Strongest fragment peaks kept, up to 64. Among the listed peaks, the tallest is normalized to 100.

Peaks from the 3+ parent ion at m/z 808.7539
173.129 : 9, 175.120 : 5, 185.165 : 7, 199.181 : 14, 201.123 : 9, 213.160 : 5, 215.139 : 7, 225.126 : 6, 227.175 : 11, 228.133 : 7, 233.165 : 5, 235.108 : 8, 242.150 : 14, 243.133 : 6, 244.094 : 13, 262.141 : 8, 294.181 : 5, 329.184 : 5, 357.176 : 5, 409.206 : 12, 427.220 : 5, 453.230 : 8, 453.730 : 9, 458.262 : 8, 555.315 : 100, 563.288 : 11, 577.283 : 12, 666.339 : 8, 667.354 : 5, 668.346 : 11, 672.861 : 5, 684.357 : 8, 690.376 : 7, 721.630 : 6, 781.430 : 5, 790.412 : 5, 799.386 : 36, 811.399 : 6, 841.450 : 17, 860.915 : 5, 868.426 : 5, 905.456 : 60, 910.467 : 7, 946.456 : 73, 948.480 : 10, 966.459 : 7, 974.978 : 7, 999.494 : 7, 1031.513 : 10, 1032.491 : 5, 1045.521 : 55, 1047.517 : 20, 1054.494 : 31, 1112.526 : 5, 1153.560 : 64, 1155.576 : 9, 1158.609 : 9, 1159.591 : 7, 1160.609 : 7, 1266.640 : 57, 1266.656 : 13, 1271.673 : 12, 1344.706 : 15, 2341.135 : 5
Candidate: FHGILDQGEGVLIVFDEPPVDK
Confidence: 99%
Alternative assignments: none close
Modified residues: none | Elemental formula: C112H170N26O34 | Precursor error: +1.1 ppm | Share of listed intensity explained: 62% | Bond coverage: 12 of 21 | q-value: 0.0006 | Protein match: 26S proteasome non-ATPase regulatory subunit 11A (psmd11a, F6P3G4) | Position in protein: 373-394 | Organism: Danio rerio | Order taken from the database: F1-Q7, E9-G10, P19-V20, D21-K22
Labelled peaks:
555.315: y5
946.456: y8
1153.560: b11
1266.640: b12
1045.521: y9
799.386: y7
1054.494: b10
199.181: int IL-CO
244.094: int DQ
409.206: int PPVD
1271.673: y11
577.283: b11++
227.175: int IL
1158.609: y10
262.141: y2
684.357: y6
458.262: y4
666.339: y6-H2O
690.376: b13++
974.978: b18-H2O++
185.165: int VL-CO
811.399: b7
357.176: int LDQ
294.181: int PPV
213.160: int VL
868.426: b8

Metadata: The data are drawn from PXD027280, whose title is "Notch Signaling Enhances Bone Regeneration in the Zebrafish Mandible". Source organism: Danio rerio. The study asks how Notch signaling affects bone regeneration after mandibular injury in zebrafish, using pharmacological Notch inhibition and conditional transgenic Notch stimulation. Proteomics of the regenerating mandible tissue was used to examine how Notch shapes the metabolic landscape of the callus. Recorded for this sample: material: regenerating mandible tissue. For digestion, trypsin was used. The instrument in this experiment was Q Exactive HF. Fragment m/z values are singly charged equivalents where a charge could be assigned, and as recorded otherwise.